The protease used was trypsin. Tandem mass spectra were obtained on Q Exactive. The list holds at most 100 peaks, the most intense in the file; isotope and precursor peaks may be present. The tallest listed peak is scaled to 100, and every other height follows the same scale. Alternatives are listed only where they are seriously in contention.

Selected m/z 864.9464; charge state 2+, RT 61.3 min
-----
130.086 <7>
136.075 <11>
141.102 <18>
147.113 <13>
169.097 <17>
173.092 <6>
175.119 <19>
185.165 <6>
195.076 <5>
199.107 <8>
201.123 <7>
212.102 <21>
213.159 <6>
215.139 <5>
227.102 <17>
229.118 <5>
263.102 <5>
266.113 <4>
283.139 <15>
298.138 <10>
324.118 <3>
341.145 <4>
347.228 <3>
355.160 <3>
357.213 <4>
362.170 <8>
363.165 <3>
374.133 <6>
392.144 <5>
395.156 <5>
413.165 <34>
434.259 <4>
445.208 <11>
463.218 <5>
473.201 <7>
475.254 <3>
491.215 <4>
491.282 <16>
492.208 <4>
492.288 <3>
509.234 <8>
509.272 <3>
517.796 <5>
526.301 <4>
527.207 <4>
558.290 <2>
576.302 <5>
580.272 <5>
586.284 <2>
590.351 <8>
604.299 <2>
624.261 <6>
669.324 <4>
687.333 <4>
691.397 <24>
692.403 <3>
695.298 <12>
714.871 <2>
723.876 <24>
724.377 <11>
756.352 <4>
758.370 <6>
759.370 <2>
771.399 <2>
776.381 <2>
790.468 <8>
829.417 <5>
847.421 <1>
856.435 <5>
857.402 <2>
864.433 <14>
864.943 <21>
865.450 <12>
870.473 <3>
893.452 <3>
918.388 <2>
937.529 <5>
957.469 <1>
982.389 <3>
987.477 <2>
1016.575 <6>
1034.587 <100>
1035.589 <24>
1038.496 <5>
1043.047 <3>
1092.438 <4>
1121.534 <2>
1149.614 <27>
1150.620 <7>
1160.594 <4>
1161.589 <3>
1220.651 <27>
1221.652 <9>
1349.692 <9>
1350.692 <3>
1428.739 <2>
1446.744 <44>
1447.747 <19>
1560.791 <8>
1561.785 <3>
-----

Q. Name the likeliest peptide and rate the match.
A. {"APNPEADPFVTVGSTVK": "very high"}

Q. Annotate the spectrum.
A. 130.086 y1-17; 141.102 a2; 147.113 y1; 169.097 b2; 199.107 int. PE-28; 201.123 int. VT; 212.102 int. PN; 227.102 int. PE; 266.113 b3-17; 283.139 b3; 298.138 int. PEA; 341.145 int. NPE; 347.228 y3; 357.213 int. VTVG; 363.165 b4-17; 413.165 int. PEAD; 434.259 y4; 491.282 y5; 492.208 b5-17; 492.288 y5 isotope; 509.234 b5; 517.796 y10^2; 580.272 b6; 590.351 y6; 624.261 int. PNPEAD; 691.397 y7; 692.403 y7 isotope; 695.298 b7; 714.871 y14-18^2; 723.876 y14^2; 724.377 y14^2 isotope; 790.468 y8; 829.417 y16^2; 856.435 parent-17^2; 864.943 parent^2; 865.450 parent^2 isotope; 937.529 y9; 1016.575 y10-18; 1034.587 y10; 1035.589 y10 isotope; 1038.496 b10; 1121.534 b11-18; 1149.614 y11; 1150.620 y11 isotope; 1220.651 y12; 1221.652 y12 isotope; 1349.692 y13; 1350.692 y13 isotope; 1428.739 y14-18; 1446.744 y14; 1447.747 y14 isotope; 1560.791 y15; 1561.785 y15 isotope

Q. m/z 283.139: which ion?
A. The m/z 283.139 peak is b3, meaning the first 3 residues (APN), charge 1+.

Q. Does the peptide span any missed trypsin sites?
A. The peptide contains none.

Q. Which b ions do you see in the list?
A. b2, b3, b5, b6, b7 and b10.

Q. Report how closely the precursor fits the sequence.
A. theoretical_mz=864.9438; error=+3.0 ppm.